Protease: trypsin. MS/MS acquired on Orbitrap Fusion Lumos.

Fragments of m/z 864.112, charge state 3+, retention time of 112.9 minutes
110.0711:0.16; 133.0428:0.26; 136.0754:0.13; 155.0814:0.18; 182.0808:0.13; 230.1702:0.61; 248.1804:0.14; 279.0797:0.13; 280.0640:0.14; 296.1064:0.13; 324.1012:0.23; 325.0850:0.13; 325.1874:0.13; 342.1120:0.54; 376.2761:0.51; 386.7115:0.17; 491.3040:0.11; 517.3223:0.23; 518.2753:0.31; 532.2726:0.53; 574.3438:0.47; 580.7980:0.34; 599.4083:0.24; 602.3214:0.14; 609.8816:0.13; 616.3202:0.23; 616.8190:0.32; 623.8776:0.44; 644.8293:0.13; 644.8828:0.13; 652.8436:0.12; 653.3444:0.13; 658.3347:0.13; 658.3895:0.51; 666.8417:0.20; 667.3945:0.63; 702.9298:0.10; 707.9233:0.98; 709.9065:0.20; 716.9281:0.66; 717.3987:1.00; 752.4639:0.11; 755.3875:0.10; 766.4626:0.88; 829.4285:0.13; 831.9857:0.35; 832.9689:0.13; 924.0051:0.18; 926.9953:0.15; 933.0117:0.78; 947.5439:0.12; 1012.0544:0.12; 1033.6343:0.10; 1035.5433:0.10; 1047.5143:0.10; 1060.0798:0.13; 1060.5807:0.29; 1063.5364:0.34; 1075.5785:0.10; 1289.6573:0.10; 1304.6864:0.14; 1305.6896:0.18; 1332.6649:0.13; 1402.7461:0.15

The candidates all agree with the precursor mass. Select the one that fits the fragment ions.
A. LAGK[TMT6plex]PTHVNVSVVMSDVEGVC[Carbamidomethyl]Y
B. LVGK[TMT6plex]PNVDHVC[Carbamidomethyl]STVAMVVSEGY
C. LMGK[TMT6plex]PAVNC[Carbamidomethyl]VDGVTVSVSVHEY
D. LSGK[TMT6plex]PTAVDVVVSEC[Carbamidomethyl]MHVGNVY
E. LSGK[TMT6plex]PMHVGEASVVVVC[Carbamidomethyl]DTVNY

Option A. b and y ions matched to peaks: 13 for A, 2 for B, 1 for C, 1 for D and 1 for E.

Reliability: very strong
Peak assignments: {"imm H": 110.07, "imm C(cam)": 133.04, "imm Y": 136.08, "y1": 182.08, "whole tag": 230.17, "y2-H2O": 324.10, "y2": 342.11, "b8++": 517.32, "b9++": 574.34, "b4": 599.41, "b10++": 623.88, "b11-H2O++": 658.39, "b11++": 667.39, "b12-H2O++": 707.92, "b12++": 716.93, "b13++": 766.46, "b14++": 831.99, "b16-H2O++": 924.01, "b16++": 933.01, "b8": 1033.63, "b19++": 1075.58}